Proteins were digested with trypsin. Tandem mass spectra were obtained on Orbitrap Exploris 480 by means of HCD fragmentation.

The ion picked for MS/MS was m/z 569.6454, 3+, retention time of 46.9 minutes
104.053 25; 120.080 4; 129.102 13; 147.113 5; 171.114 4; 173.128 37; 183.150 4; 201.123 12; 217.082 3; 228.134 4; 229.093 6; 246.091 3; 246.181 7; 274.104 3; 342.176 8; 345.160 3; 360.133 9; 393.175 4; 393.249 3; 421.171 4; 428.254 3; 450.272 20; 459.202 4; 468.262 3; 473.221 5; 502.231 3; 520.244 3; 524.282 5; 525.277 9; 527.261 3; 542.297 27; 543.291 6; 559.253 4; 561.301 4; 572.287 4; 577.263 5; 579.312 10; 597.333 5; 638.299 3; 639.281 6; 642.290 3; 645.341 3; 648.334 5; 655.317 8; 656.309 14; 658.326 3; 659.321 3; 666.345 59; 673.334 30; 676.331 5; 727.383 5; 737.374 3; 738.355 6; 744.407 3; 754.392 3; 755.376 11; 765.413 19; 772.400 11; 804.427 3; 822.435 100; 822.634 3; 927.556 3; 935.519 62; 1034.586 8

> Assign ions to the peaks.
y1 at 147.113, y2 at 246.181, y3 at 393.249, y4 at 450.272, y5 at 579.312, y6 at 666.345, y7 at 765.413, y8 at 822.435, y9 at 935.519, y9++ at 468.262, y10 at 1034.586, b2 at 201.123, b4 at 428.254, b5 at 542.297, b6 at 673.334, b7 at 772.400, y1-H2O at 129.102, y5-H2O at 561.301, y6-H2O at 648.334, y8-H2O at 804.427, b5-H2O at 524.282, b6-H2O at 655.317, b6-NH3 at 656.309, b7-H2O at 754.392, b7-NH3 at 755.376, a2 at 173.128, a6 at 645.341, a7 at 744.407, internal IG at 171.114, internal SE at 217.082, internal LN at 228.134, internal NN at 229.093, internal NM at 246.091, internal SEG at 274.104, internal LNN at 342.176, internal NMV at 345.160, internal NNM at 360.133, internal SEGF at 421.171, internal NNMV at 459.202, internal LNNM at 473.221, immonium M at 104.053, immonium F at 120.080

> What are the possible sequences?
SLLNNMVIGVSEGFVK (0.99)